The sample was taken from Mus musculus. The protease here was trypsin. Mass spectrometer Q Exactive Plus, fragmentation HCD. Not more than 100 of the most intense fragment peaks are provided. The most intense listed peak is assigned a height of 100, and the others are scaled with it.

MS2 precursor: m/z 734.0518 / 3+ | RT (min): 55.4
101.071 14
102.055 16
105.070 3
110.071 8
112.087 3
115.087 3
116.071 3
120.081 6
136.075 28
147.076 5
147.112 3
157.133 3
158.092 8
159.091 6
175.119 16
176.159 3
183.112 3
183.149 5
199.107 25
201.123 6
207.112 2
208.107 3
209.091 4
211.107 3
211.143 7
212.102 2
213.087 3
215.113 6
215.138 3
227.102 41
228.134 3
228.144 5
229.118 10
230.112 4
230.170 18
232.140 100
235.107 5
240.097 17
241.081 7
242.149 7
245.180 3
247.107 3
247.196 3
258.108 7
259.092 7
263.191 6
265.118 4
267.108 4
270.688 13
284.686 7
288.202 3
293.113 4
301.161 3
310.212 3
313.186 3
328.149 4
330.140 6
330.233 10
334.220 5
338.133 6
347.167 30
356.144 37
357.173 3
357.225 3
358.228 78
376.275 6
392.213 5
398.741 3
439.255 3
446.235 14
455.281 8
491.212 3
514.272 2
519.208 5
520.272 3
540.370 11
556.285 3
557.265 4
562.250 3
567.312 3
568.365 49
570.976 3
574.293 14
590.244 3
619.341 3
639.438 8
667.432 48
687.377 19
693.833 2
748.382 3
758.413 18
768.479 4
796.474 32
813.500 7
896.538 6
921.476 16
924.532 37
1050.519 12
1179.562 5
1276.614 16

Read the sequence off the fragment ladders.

At charge 3+, a precursor m/z of 734.0518 gives a neutral mass of 2199.134 Da.

In the y series, reading runs from the C-terminus and begins at water plus a proton (19.018):
y1 175.119: +156.101 = R
y2 232.140: +57.021 = G
y3 347.167: +115.027 = a gap consistent with D
y4 446.235: +99.068 = V
y5 574.293: +128.058 = Q
y6 687.377: +113.084 = L/I
y7 758.413: +71.036 = A
y8 921.476: +163.063 = Y
y9 1050.519: +129.043 = E
y10 1179.562: +129.043 = E
y11 1276.614: +97.052 = P
MH+ - last y ion: 923.53 = a gap (residues unknown)

b ions in order from the N-terminus, measured from a proton (1.007):
b1 358.228: +357.221 = Q with the terminal +229.16
b2 455.281: +97.053 = P
b3 568.365: +113.084 = L/I
b4 667.432: +99.067 = V
b5 796.474: +129.042 = E
b6 924.532: +128.058 = Q

The steps fix (+229.16)-QPLVEQPEEYALQV<115.027>GR, where a mass stands for residues that they leave open. Leu and Ile weigh the same, so both are written L.

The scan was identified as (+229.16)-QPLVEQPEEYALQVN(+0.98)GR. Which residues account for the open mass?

The gap of 115.027 is N(+0.98), calculated 115.027.
Peptide mass: 2199.137 Da (calculated).

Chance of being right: 0.99
Assigned peaks: 175.119: y1+, 232.140: y2+, 347.167: y3+, 446.235: y4+, 574.293: y5+, 687.377: y6+, 758.413: y7+, 921.476: y8+, 1050.519: y9+, 1179.562: y10+, 1276.614: y11+, 358.228: b1+, 455.281: b2+, 568.365: b3+, 667.432: b4+, 796.474: b5+, 924.532: b6+, 158.092: y1-NH3+, 215.113: y2-NH3+, 330.140: y3-NH3+, 557.265: y5-NH3+, 693.833: y12-H2O++, 330.233: a1+, 540.370: a3+, 639.438: a4+, 768.479: a5+, 896.538: a6+, 183.149: internal PL-CO, 199.107: internal PE-CO, 201.123: internal VE-CO, 207.112: internal YA-CO, 209.091: internal PE-H2O, 211.107: internal VE-H2O, 211.143: internal PL, 227.102: internal PE, 228.134: internal QV, 229.118: internal VE, 230.112: internal EQ-CO, 235.107: internal YA, 240.097: internal EQ-H2O, 241.081: internal EE-H2O, 242.149: internal LQ, 258.108: internal EQ, 259.092: internal EE, 265.118: internal EY-CO, 293.113: internal EY, 310.212: internal PLV, 313.186: internal ALQ, 338.133: internal PEE-H2O, 356.144: internal PEE, 357.173: internal VEQ, 439.255: internal PLVE, 519.208: internal PEEY, 567.312: internal PLVEQ, 590.244: internal PEEYA, 101.071: immonium Q, 102.055: immonium E, 112.087: immonium R-NH3, 136.075: immonium Y, 230.170: tag ion